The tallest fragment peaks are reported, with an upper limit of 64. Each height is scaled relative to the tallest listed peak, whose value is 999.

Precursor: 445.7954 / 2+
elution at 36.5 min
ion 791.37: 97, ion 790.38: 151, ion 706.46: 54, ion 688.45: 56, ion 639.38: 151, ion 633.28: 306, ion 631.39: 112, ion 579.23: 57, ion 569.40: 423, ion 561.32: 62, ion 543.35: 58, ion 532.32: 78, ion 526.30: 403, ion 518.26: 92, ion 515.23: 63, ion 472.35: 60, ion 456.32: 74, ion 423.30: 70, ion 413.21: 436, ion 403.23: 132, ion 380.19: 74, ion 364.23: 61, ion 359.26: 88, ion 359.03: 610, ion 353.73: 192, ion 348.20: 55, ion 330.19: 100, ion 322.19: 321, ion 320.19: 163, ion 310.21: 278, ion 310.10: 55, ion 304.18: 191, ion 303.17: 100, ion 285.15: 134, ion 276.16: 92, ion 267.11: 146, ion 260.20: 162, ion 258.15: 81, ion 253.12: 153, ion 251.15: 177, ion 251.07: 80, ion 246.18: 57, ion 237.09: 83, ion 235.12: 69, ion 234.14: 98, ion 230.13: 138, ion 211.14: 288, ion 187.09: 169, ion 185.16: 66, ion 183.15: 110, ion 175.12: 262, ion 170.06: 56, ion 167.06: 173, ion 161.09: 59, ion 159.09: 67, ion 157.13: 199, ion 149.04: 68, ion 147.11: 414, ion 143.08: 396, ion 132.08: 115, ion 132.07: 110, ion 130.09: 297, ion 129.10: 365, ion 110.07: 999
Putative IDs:
1. ALHPLVLK (prob. 0.99)
Mods: none | Chemical formula: C43H75N11O9 | Calculated monoisotopic mass: 889.5749 Da | Mass error: +1.5 ppm | Matched intensity: 40% | Protein: GH03795p (Dmel\CG18178, Q9VT38) | Location: 121-128 | Species: Drosophila melanogaster | Measured neutral mass: 889.576 Da | Order taken from the database: A1-L2
Matched peaks: {"147.11": "y1", "260.20": "y2", "359.26": "y3", "472.35": "y4", "569.40": "y5", "706.46": "y6", "353.73": "y6 2+", "322.19": "b3", "532.32": "b5", "631.39": "b6", "129.10": "y1-H2O", "130.09": "y1-NH3", "304.18": "b3-H2O", "157.13": "a2", "310.21": "PLV internal", "348.20": "LHP internal", "423.30": "PLVL internal", "110.07": "immonium H"}

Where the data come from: organism=Drosophila melanogaster. The protease used was trypsin. Instrument: Q Exactive; fragmentation: HCD.